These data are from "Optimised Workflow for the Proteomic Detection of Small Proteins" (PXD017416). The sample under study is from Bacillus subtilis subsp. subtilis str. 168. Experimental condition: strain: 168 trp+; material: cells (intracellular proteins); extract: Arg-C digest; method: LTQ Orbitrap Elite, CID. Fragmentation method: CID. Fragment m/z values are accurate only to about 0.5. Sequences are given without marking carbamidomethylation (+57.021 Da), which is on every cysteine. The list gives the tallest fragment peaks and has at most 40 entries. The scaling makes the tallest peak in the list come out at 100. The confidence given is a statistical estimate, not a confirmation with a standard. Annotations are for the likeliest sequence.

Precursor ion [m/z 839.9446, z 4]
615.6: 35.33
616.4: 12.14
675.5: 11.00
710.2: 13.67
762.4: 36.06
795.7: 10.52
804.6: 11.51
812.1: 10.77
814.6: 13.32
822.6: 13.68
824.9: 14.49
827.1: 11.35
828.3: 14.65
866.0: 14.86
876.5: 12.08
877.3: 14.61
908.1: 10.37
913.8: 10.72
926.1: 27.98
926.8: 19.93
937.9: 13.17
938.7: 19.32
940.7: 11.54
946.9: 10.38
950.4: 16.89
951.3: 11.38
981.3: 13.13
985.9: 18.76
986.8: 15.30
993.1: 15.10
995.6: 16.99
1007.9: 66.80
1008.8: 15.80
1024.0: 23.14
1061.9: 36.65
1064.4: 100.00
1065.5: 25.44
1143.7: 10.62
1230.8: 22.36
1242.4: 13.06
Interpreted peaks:
mz,ion
675.5,y5
762.4,y6
1230.8,y10
615.6,y10++
812.1,b14++
876.5,b15++
926.1,b16++
1007.9,b17++
1064.4,b18++
828.3,b21+++
1061.9,b27+++
Peptide call: LDLVDKVQKELDILEVYLPEQ(deam)LSEEELR
ID confidence: weak
Alternative assignments: LDLVDKVQKELDILEVYLPEQLSEEELR at M+1 - very weak
The 1 Da shift has two readings: isotope or deamidation.
Protein: Uncharacterized protein YqeY (yqeY, P54464)
Protein positions: 74-101
Species: Bacillus subtilis